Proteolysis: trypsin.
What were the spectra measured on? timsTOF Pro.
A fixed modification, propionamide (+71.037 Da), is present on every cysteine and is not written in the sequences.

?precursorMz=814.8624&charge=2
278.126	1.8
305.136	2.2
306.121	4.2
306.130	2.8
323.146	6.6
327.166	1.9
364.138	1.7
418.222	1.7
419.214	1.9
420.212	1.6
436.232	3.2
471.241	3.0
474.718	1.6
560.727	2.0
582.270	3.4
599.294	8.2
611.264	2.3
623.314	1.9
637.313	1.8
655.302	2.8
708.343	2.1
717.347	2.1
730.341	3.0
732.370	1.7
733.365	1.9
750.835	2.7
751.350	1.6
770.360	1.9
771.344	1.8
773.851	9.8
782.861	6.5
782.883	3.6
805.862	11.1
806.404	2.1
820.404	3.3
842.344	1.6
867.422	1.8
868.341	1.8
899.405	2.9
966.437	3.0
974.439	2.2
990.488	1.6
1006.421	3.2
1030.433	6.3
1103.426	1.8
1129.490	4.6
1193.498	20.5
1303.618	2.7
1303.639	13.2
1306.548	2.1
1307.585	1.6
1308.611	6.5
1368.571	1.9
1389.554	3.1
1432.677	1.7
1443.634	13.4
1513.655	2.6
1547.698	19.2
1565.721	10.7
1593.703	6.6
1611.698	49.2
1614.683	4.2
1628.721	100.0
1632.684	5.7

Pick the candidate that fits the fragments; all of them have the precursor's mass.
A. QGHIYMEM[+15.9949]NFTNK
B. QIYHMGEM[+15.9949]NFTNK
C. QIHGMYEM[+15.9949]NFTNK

Best fit: A

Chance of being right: 99%
Marked peaks: 623.314 = y5; 770.360 = y6; 899.405 = y7; 1030.433 = y8; 1193.498 = y9; 1443.634 = y11; 750.835 = y12(2+); 323.146 = b3; 436.232 = b4; 599.294 = b5; 730.341 = b6; 1006.421 = b8; 560.727 = b9(2+); 1368.571 = b11; 966.437 = y8-CH4SO; 305.136 = b3-H2O; 306.121 = b3-NH3; 418.222 = b4-H2O; 582.270 = b5-NH3; 842.344 = b7-NH3; 1103.426 = b9-NH3; 782.861 = parent-CH4SO(2+); 805.862 = parent-H2O(2+); 1628.721 = parent